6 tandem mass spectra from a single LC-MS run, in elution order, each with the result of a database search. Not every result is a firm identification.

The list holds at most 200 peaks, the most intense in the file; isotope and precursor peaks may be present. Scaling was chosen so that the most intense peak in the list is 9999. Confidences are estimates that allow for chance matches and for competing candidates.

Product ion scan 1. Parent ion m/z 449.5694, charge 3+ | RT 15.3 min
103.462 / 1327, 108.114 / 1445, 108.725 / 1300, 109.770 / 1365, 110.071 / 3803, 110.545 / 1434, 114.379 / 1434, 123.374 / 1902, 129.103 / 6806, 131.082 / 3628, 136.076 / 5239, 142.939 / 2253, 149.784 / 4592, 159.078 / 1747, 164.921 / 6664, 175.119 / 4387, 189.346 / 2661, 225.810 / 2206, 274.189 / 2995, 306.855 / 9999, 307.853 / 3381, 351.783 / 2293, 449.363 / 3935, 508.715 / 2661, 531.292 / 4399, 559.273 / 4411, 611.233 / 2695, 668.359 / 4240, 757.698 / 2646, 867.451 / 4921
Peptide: KTSYAQHQQ[Deamidated]VR [toss-up]; alternatively KTSYAQHQ[Deamidated]QVR [toss-up]
The peaks do not settle the modification site.
Species: Homo sapiens
Fragment assignments (top candidate): Y immonium 136.08; y7 867.45; y9 2+ 559.27; y4 531.29; y1 175.12; y5 668.36; H immonium 110.07; y2 274.19

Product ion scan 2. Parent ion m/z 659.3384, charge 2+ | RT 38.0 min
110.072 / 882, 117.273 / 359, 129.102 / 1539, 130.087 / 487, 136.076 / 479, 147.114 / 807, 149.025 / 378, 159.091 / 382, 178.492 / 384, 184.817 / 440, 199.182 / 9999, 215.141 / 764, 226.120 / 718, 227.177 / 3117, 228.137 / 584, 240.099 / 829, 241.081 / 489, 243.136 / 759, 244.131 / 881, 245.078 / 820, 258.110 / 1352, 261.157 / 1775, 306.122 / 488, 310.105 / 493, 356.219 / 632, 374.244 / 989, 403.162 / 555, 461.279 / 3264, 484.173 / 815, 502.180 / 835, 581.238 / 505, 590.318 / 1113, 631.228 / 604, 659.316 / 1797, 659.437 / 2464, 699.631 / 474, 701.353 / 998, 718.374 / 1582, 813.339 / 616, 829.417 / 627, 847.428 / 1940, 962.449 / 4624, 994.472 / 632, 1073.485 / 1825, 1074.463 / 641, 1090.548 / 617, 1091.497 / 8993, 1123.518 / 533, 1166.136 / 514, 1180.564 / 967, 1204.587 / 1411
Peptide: IIEDQ[Deamidated]QESLNK [very likely]
Species: Homo sapiens
Fragment assignments: a2 199.18; y9 1091.50; y8 962.45; y4 461.28; b2 227.18; y7 847.43; y9-H2O 1073.49; y2 261.16; y6 718.37; y1-H2O 129.10; y10 1204.59; internal Q[Deamidated]Q 258.11; y5 590.32; y6-NH3 701.35; y3 374.24; y2-NH3 244.13; internal EDQ[Deamidated]Q 502.18; internal ED 245.08; y1 147.11; internal IE-CO 215.14; internal IE 243.14; y9-NH3 1074.46; b3 356.22; y7-H2O 829.42; internal LN 228.14; y1-NH3 130.09

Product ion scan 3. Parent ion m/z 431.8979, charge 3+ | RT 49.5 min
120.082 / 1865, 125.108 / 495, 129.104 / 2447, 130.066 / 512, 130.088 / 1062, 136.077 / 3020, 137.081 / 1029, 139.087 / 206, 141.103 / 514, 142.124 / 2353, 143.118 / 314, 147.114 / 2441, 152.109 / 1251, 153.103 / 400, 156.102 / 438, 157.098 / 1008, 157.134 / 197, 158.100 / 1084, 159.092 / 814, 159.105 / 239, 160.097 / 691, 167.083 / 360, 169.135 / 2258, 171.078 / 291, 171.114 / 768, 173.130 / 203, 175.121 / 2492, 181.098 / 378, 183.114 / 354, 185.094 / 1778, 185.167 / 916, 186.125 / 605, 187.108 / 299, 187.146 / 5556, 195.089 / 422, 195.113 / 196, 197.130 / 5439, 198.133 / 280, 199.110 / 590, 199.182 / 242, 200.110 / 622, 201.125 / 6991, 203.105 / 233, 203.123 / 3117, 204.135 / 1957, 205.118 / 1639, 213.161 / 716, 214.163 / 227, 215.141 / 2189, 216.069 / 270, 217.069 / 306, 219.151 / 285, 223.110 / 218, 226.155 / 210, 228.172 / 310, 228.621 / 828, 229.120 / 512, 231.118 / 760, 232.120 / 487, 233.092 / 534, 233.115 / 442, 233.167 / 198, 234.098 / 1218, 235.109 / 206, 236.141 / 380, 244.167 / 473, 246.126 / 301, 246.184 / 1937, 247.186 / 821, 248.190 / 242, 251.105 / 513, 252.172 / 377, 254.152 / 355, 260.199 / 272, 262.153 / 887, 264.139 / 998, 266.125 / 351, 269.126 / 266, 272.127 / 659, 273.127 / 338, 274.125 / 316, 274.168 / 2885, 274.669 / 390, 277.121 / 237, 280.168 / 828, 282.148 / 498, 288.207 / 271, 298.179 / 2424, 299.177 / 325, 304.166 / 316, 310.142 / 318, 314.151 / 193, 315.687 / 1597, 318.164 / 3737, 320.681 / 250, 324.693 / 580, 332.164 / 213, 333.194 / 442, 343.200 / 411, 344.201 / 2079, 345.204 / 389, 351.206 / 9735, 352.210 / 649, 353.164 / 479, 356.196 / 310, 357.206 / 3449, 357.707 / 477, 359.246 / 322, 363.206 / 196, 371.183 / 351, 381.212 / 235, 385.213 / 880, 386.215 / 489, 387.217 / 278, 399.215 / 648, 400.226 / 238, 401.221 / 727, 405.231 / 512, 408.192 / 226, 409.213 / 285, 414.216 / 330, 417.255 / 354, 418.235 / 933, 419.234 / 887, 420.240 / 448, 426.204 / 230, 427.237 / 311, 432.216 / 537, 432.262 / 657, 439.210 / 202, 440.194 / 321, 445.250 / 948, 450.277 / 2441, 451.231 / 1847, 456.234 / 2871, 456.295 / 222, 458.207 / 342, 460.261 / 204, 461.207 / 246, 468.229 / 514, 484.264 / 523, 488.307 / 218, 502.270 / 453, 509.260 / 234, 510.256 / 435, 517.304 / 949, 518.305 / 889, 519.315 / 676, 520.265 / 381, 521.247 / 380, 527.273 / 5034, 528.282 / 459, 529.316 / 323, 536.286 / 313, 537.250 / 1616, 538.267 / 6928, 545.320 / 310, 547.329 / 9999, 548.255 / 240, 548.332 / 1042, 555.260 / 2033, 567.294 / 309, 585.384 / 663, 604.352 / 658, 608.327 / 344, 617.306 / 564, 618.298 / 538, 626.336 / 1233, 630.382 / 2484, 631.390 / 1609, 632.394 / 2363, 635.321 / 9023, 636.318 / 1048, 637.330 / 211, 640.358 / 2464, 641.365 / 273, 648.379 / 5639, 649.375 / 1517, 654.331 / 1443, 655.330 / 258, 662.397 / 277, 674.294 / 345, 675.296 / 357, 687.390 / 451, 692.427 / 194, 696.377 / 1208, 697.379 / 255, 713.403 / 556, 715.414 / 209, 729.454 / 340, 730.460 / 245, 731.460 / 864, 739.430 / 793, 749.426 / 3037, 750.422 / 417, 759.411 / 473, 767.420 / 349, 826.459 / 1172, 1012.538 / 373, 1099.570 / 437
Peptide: PPSWSVLAGHSR [very likely]
Species: Homo sapiens
Fragment assignments: y5 527.27; y4 456.23; y1 175.12; y6 640.36; b5 555.26; b5-H2O 537.25; b6 654.33; a6 626.34; y8 826.46; y5 2+ 264.14; y2 262.15; y4 2+ 228.62; W immonium 159.09; y7 739.43; y3 399.22; y3 2+ 200.11; b4 468.23; b3 282.15; y5 isotope 528.28; y10 1099.57; y9 1012.54; a3 254.15; b7 767.42; y6 isotope 641.37; b6 isotope 655.33; y6 2+ 320.68; y5-H2O 509.26; y4-NH3 439.21; b2 195.11

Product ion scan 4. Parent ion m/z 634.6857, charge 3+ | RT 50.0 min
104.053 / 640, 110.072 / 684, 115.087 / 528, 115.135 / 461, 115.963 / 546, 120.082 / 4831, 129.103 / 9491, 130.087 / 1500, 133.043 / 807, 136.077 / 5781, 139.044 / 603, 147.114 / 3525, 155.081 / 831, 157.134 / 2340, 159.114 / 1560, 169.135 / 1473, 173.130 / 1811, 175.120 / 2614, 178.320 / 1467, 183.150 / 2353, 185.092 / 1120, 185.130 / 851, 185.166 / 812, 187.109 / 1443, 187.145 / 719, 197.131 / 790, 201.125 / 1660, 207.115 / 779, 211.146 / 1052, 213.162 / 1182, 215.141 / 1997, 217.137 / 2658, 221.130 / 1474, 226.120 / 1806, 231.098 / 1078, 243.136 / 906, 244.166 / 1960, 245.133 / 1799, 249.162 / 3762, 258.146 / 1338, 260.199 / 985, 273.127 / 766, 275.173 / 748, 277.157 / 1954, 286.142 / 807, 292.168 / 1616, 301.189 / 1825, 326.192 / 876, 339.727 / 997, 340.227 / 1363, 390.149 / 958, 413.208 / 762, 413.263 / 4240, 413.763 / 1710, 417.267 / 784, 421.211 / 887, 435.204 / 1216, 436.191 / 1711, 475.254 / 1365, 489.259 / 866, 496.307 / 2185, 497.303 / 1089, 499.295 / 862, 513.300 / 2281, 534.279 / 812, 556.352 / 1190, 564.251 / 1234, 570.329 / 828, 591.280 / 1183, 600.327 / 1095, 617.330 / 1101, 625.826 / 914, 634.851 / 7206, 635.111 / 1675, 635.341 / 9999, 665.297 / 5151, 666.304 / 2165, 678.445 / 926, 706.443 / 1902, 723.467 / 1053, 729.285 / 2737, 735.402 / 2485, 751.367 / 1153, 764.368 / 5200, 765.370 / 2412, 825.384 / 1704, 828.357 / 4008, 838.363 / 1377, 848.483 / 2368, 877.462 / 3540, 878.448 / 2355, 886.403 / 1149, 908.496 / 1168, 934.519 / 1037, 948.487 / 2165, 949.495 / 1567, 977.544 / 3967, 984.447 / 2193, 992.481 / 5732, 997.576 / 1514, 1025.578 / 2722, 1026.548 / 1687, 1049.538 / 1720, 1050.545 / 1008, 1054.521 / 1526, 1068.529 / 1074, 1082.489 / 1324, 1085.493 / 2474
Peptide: RPNKPLFTALVTQ[Deamidated]C[Carbamidomethyl]QK [very likely]; alternatively RPNKPLFTALVTQC[Carbamidomethyl]Q[Deamidated]K [long shot]
The peaks do not settle the modification site.
Species: Homo sapiens
Fragment assignments (top candidate): y1-H2O 129.10; y6 764.37; y5 665.30; F immonium 120.08; y7 877.46; y1 147.11; y6 isotope 765.37; b9 2+ 513.30; b4 496.31; y5 isotope 666.30; y8 948.49; b6 706.44; y9 1049.54; y8 isotope 949.50; y1-NH3 130.09; y2-NH3 258.15; y4 564.25; y3 435.20; y9 isotope 1050.55; a6 678.45; C(cam) immonium 133.04; y2 275.17

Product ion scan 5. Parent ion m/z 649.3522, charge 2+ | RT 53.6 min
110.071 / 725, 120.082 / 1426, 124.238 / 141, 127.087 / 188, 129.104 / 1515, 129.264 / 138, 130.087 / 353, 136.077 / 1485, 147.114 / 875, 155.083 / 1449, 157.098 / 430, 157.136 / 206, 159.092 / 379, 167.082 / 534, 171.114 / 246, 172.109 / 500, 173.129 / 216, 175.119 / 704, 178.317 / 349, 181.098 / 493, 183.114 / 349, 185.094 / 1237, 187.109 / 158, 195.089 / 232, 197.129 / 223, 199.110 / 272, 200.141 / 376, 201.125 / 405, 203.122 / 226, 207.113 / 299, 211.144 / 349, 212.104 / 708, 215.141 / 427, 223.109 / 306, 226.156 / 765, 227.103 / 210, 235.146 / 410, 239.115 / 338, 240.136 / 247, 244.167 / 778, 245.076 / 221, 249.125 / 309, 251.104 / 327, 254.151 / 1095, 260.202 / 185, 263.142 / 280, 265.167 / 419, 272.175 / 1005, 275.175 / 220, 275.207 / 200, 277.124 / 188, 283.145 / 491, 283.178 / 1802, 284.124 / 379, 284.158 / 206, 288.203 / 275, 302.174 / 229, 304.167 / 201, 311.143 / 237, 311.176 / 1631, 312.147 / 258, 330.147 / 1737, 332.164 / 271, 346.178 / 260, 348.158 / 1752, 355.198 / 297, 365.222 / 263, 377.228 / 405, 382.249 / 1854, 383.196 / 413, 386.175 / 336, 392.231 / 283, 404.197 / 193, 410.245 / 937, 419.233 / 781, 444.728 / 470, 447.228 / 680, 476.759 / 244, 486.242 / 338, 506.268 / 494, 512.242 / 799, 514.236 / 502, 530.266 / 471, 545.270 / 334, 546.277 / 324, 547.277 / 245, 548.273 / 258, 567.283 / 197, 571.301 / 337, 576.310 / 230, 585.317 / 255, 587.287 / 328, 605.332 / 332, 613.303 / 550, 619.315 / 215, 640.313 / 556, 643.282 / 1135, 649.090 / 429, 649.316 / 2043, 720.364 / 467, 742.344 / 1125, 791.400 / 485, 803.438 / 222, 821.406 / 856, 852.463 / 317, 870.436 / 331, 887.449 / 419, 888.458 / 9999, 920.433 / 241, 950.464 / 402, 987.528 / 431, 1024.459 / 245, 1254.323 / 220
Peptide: VGPGVPGEVEMVK [near certain]
Species: Homo sapiens
Fragment assignments: y8 888.46; a5 382.25; a4 283.18; b4 311.18; a2 129.10; internal PGEVEM 643.28; b3 254.15; b5 410.25; y1 147.11; internal PGEVE 512.24; a3 226.16; internal GPG 212.10; y4 506.27; y7 791.40; y8 2+ 444.73; y9 987.53; b2 157.10; internal VPGE 383.20; y3 377.23; internal PGE 284.12; y1-NH3 130.09; y11 2+ 571.30; y5 605.33; y8-H2O 870.44; b5-H2O 392.23

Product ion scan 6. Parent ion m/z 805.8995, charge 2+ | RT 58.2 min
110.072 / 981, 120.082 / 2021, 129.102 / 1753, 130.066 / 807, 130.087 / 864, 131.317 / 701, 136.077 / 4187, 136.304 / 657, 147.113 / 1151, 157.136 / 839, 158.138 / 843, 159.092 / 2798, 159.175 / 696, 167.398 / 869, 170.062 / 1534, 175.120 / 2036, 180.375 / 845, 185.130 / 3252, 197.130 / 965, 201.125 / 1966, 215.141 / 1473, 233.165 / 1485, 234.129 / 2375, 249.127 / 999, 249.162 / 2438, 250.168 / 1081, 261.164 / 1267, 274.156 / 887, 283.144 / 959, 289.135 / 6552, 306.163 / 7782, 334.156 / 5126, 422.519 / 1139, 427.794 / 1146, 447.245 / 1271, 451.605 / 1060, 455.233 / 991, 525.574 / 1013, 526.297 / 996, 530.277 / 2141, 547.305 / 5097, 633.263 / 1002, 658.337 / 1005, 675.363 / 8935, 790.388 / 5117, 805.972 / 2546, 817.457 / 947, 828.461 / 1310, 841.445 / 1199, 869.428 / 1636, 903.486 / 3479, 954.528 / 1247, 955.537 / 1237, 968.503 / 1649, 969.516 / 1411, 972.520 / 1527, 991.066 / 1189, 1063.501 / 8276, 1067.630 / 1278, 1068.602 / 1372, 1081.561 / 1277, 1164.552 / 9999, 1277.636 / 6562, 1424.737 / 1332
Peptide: WFLTC[Carbamidomethyl]IN[Deamidated]QPQFR [near certain]
Species: Homo sapiens
Fragment assignments: y9 1164.55; y5 675.36; y8 1063.50; a2 306.16; y10 1277.64; b2 334.16; y6 790.39; y4 547.31; y7 903.49; W immonium 159.09; b4-H2O 530.28; y1 175.12; F immonium 120.08; internal LT 215.14; b3 447.25; y5-NH3 658.34; internal LT-H2O 197.13

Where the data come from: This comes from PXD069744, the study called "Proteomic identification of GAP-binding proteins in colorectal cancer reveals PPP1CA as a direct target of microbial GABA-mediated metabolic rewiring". Species: Homo sapiens. Recorded for this sample: strain: RKO; material: cell lysate; health: colorectal cancer; treatment: vehicle (DMSO). Protease used: trypsin. Spectra from Orbitrap Fusion Lumos, fragmentation method HCD.